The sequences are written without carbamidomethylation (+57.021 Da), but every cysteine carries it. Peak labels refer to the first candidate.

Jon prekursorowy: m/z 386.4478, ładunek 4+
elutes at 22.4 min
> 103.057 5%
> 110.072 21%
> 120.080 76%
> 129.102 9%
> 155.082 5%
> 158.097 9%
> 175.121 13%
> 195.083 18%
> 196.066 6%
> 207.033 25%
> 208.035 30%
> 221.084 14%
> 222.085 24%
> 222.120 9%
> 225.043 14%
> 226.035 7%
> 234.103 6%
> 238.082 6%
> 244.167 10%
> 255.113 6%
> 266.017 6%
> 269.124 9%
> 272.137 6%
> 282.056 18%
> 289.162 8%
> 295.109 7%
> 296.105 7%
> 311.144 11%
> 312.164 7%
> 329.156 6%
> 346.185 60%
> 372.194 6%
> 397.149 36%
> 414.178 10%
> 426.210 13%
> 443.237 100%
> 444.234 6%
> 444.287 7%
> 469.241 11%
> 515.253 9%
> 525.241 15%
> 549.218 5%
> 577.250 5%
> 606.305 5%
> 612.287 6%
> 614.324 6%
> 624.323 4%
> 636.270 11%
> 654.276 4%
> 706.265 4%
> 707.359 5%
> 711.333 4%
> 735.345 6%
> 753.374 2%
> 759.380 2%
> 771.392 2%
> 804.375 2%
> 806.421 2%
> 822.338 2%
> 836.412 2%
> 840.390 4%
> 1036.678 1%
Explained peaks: 175.121 -> y1 +R | 289.162 -> y2 +N | 346.185 -> y3 +G | 443.237 -> y4 +P | 222.120 -> y4^2+ | 469.241 -> y13^3+ | 397.149 -> b4 | 525.241 -> b5 +K | 272.137 -> y2-17 | 329.156 -> y3-17 | 426.210 -> y4-17 | 606.305 -> b6-18 | 806.421 -> b8-18 | 155.082 -> int. PG | 269.124 -> int. PGN | 110.072 -> imm. H | 120.080 -> imm. F
Putative peptide: HGSDKVLSEFPGNR
Reliability: very high
Calculated monoisotopic mass: 1541.7587 Da; Bond coverage: 7 of 13; Source protein: TRPM8 channel-associated factor 3 (LOC100358868, G1SF28); Residues: 162-175; Protein's organism: Oryctolagus cuniculus

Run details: The origin of the sample is Oryctolagus cuniculus. Sample details: strain: paternal line R; material: seminal plasma; extract: 1D SDS-PAGE gel slices, in-gel trypsin digest. Proteolysis: trypsin. MS used: TripleTOF 5600.